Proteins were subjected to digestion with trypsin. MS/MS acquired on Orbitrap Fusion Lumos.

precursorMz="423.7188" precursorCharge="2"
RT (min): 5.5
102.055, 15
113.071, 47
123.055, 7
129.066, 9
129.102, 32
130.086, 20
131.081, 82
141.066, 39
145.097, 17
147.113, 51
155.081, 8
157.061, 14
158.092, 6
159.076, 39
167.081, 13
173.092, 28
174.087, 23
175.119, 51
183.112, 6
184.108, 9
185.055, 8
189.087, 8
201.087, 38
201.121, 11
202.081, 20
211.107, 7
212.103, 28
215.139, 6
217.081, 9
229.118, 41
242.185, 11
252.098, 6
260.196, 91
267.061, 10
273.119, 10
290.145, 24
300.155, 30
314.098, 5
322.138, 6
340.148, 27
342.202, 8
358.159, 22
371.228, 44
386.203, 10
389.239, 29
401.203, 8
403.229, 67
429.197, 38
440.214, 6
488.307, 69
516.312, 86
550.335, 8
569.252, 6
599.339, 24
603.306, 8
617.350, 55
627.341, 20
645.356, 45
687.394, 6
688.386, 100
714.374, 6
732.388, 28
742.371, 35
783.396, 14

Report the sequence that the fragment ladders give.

The precursor ion at m/z 423.7188 carries charge 2+, so its neutral mass is 845.423 Da.

y series, C-terminal end first, starting from the mass of water plus a proton (19.018):
y1 175.119: +156.101 = R
y2 290.145: +115.026 = D
y3 403.229: +113.084 = L/I
y4 516.312: +113.083 = L/I
y5 645.356: +129.044 = E
y6 732.388: +87.032 = S
Step from the final y ion to the whole peptide (MH+): 114.04 = N

Record: peptide NSELLDR, matched; mass 845.424 Da, calculated. Caveat: nothing in these steps tells L from I.

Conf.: 0.99
Peak annotations:
mz,ion
102.06,immonium E
158.09,y1-NH3
174.09,a2
175.12,y1
185.06,b2-NH3
202.08,b2
273.12,y2-NH3
290.15,y2
314.10,b3-NH3
342.20,internal-LLD
386.20,y3-NH3
403.23,y3
516.31,y4
627.34,y5-H2O
645.36,y5
714.37,y6-H2O
732.39,y6